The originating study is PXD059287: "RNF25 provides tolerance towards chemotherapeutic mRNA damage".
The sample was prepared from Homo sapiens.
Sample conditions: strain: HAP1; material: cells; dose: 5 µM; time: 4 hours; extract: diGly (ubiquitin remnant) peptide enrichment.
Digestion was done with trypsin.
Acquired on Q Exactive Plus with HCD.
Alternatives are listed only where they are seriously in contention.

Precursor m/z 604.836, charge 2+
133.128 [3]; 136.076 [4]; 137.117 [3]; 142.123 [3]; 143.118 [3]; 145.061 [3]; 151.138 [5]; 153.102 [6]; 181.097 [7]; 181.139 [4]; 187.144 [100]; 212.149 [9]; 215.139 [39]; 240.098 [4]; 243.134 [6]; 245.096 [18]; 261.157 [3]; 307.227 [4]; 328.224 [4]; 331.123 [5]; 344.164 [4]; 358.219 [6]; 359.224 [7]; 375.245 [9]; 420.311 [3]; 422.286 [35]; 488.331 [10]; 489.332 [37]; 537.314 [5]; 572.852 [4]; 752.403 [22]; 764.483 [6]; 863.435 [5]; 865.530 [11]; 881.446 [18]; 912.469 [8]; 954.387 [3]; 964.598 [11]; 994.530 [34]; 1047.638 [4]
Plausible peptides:
#1 TILESQDPLGK[Label:13C(6)15N(2)] (confidence 99%)
Modifications: a heavy SILAC label on K11
Share of listed intensity explained: 60%
Cleavages seen: 6 of 10
Protein match: tRNA pseudouridine synthase-like 1 (PUSL1, Q8N0Z8)
Protein's organism: Homo sapiens
Residues whose order the peaks leave open: T1-I2, S5-Q6, P8-L9, G10-K11
Peak annotations:
187.144  a2
215.139  b2
422.286  y4
994.530  y9
752.403  y7
881.446  y8
212.149  y2
243.134  internal LE
863.435  y8-H2O
331.123  internal SQD
537.314  y5
328.224  b3
137.117  y1-H2O